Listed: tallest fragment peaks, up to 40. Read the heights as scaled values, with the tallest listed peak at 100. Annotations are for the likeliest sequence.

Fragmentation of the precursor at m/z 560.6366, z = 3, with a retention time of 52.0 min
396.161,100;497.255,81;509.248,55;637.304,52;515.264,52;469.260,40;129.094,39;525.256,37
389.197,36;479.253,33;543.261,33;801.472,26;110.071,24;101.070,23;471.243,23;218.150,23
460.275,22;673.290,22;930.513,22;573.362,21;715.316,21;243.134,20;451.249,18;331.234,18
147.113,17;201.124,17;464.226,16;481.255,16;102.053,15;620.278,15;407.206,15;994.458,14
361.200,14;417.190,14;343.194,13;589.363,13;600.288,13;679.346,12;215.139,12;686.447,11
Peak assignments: y1 = 147.113 | y2 = 218.150 | y3 = 331.234 | y4 = 460.275 | y5 = 573.362 | y6 = 686.447 | y7 = 801.472 | y8 = 930.513 | b4 = 396.161 | b5 = 509.248 | b6 = 637.304 | b9 = 994.458 | y2-NH3 = 201.124 | b6-NH3 = 620.278 | a5 = 481.255 | int(LE-CO) = 215.139 | int(LE) = 243.134 | int(LEDI) = 471.243 | imm Q = 101.070 | imm H = 110.071
Top hit: HSGNLQLEDIIEIAK
Conf.: secure
Lower-ranked matches: nothing close
PTMs: none
Calculated monoisotopic mass: 1678.8890 Da
Share of listed intensity explained: 50%
Backbone bonds with an ion: 11 of 14
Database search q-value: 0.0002
Precursor neutral mass: 1678.888 Da
Stretches of unproven order: H1-N4

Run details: Protease used: trypsin.